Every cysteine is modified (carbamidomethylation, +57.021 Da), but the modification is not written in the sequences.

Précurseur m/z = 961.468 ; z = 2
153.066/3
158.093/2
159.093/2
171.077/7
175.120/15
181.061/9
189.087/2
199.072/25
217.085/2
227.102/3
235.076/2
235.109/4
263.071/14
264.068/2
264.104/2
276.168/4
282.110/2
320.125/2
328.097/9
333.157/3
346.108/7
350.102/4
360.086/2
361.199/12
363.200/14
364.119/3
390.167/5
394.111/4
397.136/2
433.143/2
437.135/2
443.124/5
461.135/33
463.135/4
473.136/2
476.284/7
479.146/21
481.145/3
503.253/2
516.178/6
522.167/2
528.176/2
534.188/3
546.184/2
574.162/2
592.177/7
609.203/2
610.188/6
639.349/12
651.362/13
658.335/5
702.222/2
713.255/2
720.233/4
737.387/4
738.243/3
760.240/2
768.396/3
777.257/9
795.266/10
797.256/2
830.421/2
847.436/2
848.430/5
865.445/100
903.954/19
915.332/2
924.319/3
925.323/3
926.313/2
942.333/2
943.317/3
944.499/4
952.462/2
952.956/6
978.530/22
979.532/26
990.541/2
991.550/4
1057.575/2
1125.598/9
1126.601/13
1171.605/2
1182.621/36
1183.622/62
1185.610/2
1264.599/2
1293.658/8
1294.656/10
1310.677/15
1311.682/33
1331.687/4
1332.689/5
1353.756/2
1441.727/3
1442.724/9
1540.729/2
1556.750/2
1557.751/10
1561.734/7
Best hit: DFGEGDLNIFRPAEWR [good]
Modifications: none
Share of listed intensity explained: 12%
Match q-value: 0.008
Annotation:
903.954  y15++
175.120  y1
651.362  y10++
361.199  y2
1561.734  b14
952.956  precursor-NH3++
658.335  y5
235.109  a2
737.387  y12++
830.421  y14++
1171.605  y9-NH3
1264.599  b11
158.093  y1-NH3
952.462  precursor-H2O++
320.125  b3
159.093  immonium W

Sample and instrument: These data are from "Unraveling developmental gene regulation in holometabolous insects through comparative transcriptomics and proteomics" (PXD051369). This sample is of Bombyx mori origin. Sample details: material: whole animal; time: pupa, day 3 post-pupation; stage: pupa. Digestion was done with trypsin. Acquisition: HCD on Orbitrap Exploris 480.